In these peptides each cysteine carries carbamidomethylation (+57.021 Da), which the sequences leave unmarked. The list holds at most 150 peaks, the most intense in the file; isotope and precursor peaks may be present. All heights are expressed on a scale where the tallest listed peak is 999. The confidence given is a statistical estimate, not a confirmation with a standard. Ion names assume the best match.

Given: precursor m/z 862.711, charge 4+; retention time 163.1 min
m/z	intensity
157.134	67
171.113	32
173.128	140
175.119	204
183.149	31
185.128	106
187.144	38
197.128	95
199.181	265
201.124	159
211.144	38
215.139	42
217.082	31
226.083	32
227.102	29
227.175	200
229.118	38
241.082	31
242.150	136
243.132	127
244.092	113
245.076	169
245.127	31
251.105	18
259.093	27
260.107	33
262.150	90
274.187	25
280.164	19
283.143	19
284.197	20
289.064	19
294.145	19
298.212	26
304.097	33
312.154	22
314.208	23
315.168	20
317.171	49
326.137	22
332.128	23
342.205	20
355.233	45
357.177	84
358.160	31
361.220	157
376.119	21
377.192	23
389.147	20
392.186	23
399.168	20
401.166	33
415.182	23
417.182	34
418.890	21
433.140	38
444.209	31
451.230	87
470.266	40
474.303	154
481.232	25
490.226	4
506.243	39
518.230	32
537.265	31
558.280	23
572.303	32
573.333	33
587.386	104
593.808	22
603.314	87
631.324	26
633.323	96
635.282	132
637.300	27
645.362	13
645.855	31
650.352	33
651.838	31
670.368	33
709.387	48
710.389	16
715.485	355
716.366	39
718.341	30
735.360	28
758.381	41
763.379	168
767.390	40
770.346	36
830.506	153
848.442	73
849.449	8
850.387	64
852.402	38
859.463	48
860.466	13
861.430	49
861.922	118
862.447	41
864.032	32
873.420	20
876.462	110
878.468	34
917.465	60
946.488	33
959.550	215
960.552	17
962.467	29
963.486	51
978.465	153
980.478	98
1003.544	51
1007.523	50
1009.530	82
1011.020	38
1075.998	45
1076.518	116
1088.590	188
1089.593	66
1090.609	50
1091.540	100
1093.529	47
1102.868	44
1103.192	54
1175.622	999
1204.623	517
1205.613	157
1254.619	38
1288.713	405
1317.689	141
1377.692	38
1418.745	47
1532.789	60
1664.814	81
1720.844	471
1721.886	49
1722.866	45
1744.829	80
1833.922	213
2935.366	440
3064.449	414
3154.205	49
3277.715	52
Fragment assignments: 157.134 internal IA-CO; 171.113 internal LG; 173.128 internal SL-CO; 175.119 y1; 185.128 internal IA; 199.181 a2; 201.124 internal SL; 215.139 internal EL-CO; 217.082 internal SE; 227.175 b2; 229.118 internal DI; 241.082 internal EE-H2O; 242.150 internal LQ; 243.132 internal EL; 244.092 internal QD; 245.076 internal DE; 245.127 y2-NH3; 259.093 internal EE; 262.150 y2; 284.197 internal ILG; 298.212 internal IIA; 304.097 internal GMD; 355.233 b3; 357.177 internal LQD; 358.160 internal DEL; 361.220 y3; 376.119 internal MDE; 417.182 internal LGMD; 433.140 internal GMDE; 444.209 internal SLQD; 470.266 b4; 474.303 y4; 587.386 y5; 593.808 b10-H2O 2+; 633.323 b5; 650.352 b11-H2O 2+; 709.387 y12 2+; 715.485 y6; 758.381 y13-NH3 2+; 830.506 y7; 848.442 b7; 849.449 b7 iso1; 852.402 y15-NH3 2+; 917.465 y16 2+; 959.550 y8; 960.552 y8 iso1; 1007.523 b18-NH3 2+; 1009.530 y18 2+; 1088.590 y9; 1089.593 y9 iso1; 1175.622 y10; 1204.623 b10; 1288.713 y11; 1317.689 b11; 1532.789 y13; 1720.844 y15; 1833.922 y16
Possible identities:
1. ILQDYKSLQDIIAILGMDELSEEDKLIVSR (99%)
Mods: none; Calculated mass: 3446.8218 Da; Share of listed intensity explained: 60%; Neutral mass: 3446.815 Da

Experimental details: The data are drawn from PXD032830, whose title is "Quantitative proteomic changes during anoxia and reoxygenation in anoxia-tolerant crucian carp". The sample: organism: Carassius carassius. Proteins were digested with trypsin. What were the spectra measured on? Q Exactive.